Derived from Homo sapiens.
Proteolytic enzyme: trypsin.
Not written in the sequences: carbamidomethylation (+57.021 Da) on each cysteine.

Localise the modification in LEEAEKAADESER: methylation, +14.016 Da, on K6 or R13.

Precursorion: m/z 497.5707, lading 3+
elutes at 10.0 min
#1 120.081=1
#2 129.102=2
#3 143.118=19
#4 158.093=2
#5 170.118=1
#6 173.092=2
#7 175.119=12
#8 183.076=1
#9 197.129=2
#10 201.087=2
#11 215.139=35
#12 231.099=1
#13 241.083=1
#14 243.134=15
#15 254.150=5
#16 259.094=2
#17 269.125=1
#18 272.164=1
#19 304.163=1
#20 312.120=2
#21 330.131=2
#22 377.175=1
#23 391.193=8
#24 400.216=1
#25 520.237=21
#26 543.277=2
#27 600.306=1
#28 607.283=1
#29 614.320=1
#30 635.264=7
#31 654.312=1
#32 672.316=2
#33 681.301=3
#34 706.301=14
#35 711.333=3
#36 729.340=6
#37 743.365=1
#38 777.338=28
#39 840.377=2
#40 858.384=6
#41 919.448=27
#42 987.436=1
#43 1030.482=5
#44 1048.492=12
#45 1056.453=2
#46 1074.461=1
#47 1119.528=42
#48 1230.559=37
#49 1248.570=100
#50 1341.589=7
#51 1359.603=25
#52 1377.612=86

The modified residue is K6: LEEAEK(me)AADESER. Localization to K6 is in line with y4 at 520.237, y6 at 706.301 and y7 at 777.338; localization to R13 is not.

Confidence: 90%
What each peak is:
* 158.09 = y1-17
* 173.09 = internal EA-28
* 175.12 = y1
* 183.08 = internal EA-18
* 201.09 = internal EA
* 215.14 = a2
* 231.10 = internal EE-28
* 241.08 = internal EE-18
* 243.13 = b2
* 259.09 = internal EE
* 304.16 = y2
* 312.12 = internal EEA-18
* 330.13 = internal EEA
* 391.19 = y3
* 520.24 = y4
* 635.26 = y5
* 706.30 = y6
* 777.34 = y7
* 919.45 = y8
* 1030.48 = y9-18
* 1048.49 = y9
* 1119.53 = y10
* 1230.56 = y11-18
* 1248.57 = y11
* 1359.60 = y12-18
* 1377.61 = y12